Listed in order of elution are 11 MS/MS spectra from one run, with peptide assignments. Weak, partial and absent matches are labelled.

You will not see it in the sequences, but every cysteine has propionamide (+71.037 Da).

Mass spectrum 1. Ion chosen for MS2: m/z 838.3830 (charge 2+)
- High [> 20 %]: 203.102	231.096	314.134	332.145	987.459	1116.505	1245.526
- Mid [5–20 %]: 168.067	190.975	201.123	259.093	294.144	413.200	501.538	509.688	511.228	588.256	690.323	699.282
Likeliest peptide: TETVEEPAEE[Methyl]EEAAK
Probability correct: 10%
Not ruled out: TETVEEPAEEE[Methyl]EAAK 10%; TETVEEPAEEEE[Methyl]AAK 10%
Peaks accounted for (best match): 201.123 (y2-17), 203.102 (a2), 231.096 (b2), 259.093 (int EE), 314.134 (b3-18), 332.145 (b3), 413.200 (b4-18), 690.323 (y6), 699.282 (int PAEE[Methyl]EE), 987.459 (y9), 1116.505 (y10), 1245.526 (y11)

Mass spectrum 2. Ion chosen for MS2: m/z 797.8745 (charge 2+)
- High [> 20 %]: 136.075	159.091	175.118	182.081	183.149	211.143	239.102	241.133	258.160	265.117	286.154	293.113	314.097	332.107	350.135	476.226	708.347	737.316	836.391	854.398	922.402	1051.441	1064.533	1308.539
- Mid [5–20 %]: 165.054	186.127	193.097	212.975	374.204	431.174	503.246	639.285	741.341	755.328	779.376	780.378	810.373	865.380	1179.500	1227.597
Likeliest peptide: WVKQEGPEYWDR with an M+2 precursor
Probability correct: 75%
Not ruled out: WVEKEGPEYWDR with an M+1 precursor 15%
Peaks accounted for (best match): 136.075 (Imm-Y), 159.091 (Imm-W), 175.118 (y1), 258.160 (a2), 286.154 (b2), 476.226 (y3), 639.285 (y4), 865.380 (y6), 922.402 (y7), 1051.441 (y8), 1179.500 (y9)

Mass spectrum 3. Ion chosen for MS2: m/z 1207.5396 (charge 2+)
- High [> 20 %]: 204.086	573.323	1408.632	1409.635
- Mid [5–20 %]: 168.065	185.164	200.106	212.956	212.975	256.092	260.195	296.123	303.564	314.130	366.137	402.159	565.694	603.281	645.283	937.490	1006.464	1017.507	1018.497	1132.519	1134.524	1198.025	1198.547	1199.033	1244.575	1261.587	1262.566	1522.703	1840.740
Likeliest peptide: DSAQKDDMIFEDCGNVPSELK with an M+2 precursor
Probability correct: 85%
PTMs: only the fixed ones
Molecular formula: C100H158N26O39S2
Peaks accounted for: 256.092 (b3-18), 260.195 (y2), 402.159 (b4), 573.323 (y5), 645.283 (b6), 1017.507 (y9), 1132.519 (y10), 1198.025 (precursor-17^2), 1261.587 (y11), 1408.632 (y12), 1409.635 (y12 isotope)

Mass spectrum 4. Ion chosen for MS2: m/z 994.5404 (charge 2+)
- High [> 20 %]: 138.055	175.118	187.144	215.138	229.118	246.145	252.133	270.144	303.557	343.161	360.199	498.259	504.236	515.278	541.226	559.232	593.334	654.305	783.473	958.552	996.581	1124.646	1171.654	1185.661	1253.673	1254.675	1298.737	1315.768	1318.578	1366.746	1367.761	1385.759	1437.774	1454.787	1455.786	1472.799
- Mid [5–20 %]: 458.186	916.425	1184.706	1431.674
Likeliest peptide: FVSCLLEQPEVLVVGAGR with an M+1 precursor
Probability correct: 85%
PTMs: only the fixed ones
Molecular formula: C89H147N23O26S
Peaks accounted for: 175.118 (y1), 360.199 (y4), 996.581 (y10), 1124.646 (y11), 1253.673 (y12), 1254.675 (y12 isotope), 1366.746 (y13)

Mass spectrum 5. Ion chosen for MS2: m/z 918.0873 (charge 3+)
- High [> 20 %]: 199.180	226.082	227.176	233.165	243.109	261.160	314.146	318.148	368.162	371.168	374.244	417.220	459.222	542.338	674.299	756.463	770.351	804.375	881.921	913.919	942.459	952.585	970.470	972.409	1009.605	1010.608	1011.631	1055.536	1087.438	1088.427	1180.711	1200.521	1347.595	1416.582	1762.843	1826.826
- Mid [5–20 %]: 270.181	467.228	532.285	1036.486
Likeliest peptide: NQAGYFMLPTVITDVKDESCCM[Oxidation]K with an M+1 precursor
Probability correct: 90%
PTMs: oxidation on M22
Molecular formula: C117H187N29O39S4
Peaks accounted for: 226.082 (b2-17), 243.109 (b2), 314.146 (b3), 368.162 (int GYF), 371.168 (b4), 881.921 (y15-64^2), 913.919 (y15^2), 970.470 (y16^2), 1200.521 (y9), 1416.582 (y11), 1762.843 (y15-64), 1826.826 (y15)

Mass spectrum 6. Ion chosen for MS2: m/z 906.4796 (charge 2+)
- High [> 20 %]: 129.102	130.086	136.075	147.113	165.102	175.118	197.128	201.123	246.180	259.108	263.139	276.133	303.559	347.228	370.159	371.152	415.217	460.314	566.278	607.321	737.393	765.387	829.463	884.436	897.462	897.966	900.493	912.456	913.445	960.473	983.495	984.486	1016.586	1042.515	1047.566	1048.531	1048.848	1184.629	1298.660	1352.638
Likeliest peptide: VSLDVNHFAPE[Methyl]ELTVK
Probability correct: 45%
Not ruled out: VSLDVNHFAPEE[Methyl]LTVK 45%
Peaks accounted for (best match): 129.102 (y1-18), 130.086 (y1-17), 147.113 (y1), 201.123 (int SL), 246.180 (y2), 347.228 (y3), 370.159 (int PE[Methyl]E), 415.217 (b4), 460.314 (y4), 737.393 (a7), 765.387 (b7), 829.463 (y7), 897.462 (precursor-18^2), 897.966 (precursor-17^2), 900.493 (y8), 912.456 (b8), 983.495 (b9), 1047.566 (y9), 1184.629 (y10), 1298.660 (y11), 1352.638 (b12)

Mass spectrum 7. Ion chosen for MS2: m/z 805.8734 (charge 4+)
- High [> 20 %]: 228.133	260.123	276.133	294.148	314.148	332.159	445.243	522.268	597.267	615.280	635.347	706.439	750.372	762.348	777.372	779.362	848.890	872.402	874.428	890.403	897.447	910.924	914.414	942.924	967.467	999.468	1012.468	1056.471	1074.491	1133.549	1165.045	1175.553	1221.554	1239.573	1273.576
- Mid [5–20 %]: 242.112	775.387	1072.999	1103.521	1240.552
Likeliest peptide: CPETLFQPSFIGMESAGIHETTYNSIM[Oxidation]K with an M+2 precursor
Probability correct: 85%
PTMs: oxidation on M27
Molecular formula: C141H216N34O46S3
Peaks accounted for: 276.133 (int FQ), 294.148 (y2), 314.148 (int PSF-18), 332.159 (int PSF), 445.243 (int PSFI), 597.267 (b5-18), 615.280 (b5), 762.348 (b6), 848.890 (y15^2), 890.403 (b7), 910.924 (y17-64^2), 914.414 (y16^2), 942.924 (y17^2), 967.467 (y18-64^2), 999.468 (y18^2), 1056.471 (b9-18), 1072.999 (y19^2), 1074.491 (b9), 1165.045 (y21^2), 1221.554 (b10), 1239.573 (y10)

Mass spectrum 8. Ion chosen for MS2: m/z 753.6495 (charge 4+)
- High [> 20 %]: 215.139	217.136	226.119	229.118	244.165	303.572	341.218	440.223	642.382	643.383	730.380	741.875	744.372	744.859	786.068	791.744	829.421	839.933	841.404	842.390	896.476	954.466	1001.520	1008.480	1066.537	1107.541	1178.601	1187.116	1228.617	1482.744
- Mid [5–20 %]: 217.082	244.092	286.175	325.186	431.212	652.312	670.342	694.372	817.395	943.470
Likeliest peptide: H[Oxidation]IADLAGNAEVILPVPAFNVINGGSHAGNK
Probability correct: 35%
Peaks accounted for: 431.212 (b9-18^2), 440.223 (b9^2), 652.312 (y7-18), 741.875 (y15^2), 839.933 (y17^2), 896.476 (y18^2), 954.466 (y10), 1008.480 (b10), 1107.541 (b11), 1482.744 (y15)

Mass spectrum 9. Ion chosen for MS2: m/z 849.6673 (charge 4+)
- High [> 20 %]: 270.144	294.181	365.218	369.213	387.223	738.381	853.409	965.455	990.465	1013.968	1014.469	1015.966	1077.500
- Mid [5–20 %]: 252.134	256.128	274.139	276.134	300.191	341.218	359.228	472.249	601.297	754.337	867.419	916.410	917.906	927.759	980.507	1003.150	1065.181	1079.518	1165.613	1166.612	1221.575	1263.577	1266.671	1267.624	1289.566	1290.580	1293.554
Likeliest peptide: no reliable match

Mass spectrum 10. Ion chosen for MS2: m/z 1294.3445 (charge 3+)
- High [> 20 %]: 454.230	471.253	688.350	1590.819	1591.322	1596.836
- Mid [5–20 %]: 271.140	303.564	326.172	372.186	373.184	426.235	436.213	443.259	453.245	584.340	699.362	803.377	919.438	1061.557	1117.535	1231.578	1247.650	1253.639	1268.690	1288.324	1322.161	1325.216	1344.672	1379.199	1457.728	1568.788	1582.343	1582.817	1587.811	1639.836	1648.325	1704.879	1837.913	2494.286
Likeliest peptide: SLGNVIDPLDVIHGVTLQGLHDQLLNSNLDPSEVEK with an M+2 precursor
Probability correct: 90%
PTMs: none
Molecular formula: C169H276N46O58
Peaks accounted for: 271.140 (int GNV), 326.172 (int IDP), 372.186 (b4), 443.259 (a5), 453.245 (b5-18), 454.230 (b5-17), 471.253 (b5), 584.340 (b6), 688.350 (y6), 699.362 (b7), 803.377 (y7), 919.438 (y16^2), 1117.535 (y10), 1231.578 (y11), 1253.639 (y23^2), 1322.161 (y24^2), 1344.672 (y12), 1457.728 (y13), 1568.788 (y14-17), 1587.811 (b30-17^2), 1590.819 (y29^2), 1591.322 (y29^2 isotope), 1639.836 (y30-17^2), 1648.325 (y30^2), 1704.879 (y31^2), 1837.913 (y16)

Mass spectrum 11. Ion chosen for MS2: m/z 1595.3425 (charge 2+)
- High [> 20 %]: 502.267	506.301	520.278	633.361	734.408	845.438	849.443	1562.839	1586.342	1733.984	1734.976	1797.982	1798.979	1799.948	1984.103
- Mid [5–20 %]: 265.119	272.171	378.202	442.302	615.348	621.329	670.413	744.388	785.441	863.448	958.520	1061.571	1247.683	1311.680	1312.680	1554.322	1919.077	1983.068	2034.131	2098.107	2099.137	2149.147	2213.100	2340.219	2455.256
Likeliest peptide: TYLAALETLDN[Deamidated]GKPYIISYLVDLDM[Oxidation]VLK with an M+1 precursor
Probability correct: 90%
PTMs: deamidation on N11 and oxidation on M25
Molecular formula: C147H234N30O46S
Peaks accounted for: 265.119 (b2), 378.202 (b3), 442.302 (y4-64), 502.267 (b5-18), 506.301 (y4), 520.278 (b5), 615.348 (b6-18), 621.329 (y5), 633.361 (b6), 670.413 (y6-64), 734.408 (y6), 744.388 (b7-18), 785.441 (y7-64), 845.438 (b8-18), 849.443 (y7), 863.448 (b8), 958.520 (b9-18), 1061.571 (y9), 1247.683 (y11-64), 1311.680 (y11), 1312.680 (y11 isotope), 1562.839 (precursor-64^2), 1586.342 (precursor-17^2), 1797.982 (y15), 1798.979 (y15 isotope), 1919.077 (y17-64), 1983.068 (y17), 2098.107 (y18), 2149.147 (y19-64), 2213.100 (y19), 2340.219 (b21), 2455.256 (b22)

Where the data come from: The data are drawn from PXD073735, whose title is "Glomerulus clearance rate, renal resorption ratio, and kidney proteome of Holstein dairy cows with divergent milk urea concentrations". Taxon: Bos taurus. Conditions of this sample: strain: German Holstein; material: kidney cortex and medulla; medium: total mixed ration, 15% crude protein. Digested with trypsin. Instrument: Q Exactive HF.